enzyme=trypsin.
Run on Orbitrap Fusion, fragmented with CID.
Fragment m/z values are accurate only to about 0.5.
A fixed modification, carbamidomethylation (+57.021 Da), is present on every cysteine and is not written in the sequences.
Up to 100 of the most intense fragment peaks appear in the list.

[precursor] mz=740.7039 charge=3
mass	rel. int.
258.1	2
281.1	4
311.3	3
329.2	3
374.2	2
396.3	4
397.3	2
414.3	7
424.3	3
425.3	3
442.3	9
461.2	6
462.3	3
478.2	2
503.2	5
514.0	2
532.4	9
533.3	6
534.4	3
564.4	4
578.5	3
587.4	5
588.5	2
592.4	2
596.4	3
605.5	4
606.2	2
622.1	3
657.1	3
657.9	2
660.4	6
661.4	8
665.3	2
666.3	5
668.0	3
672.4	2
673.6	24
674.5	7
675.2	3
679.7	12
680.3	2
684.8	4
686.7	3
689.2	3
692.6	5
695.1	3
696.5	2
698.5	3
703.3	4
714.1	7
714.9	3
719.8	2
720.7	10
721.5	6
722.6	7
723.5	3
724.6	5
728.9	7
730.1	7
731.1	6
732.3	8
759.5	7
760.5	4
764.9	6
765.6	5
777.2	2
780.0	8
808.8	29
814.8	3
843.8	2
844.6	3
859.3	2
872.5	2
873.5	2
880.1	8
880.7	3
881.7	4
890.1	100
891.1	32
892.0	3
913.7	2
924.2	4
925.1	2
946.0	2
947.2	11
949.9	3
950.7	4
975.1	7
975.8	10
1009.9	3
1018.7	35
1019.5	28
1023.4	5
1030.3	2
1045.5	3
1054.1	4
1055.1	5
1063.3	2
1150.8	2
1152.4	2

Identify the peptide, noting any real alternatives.
LASGIYSSQASEATYEHLHR (99%)

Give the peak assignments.
- 808.8: y14++
- 890.1: y15++
- 1018.7: y18++
- 679.7: y18+++
- 329.2: b4
- 442.3: b5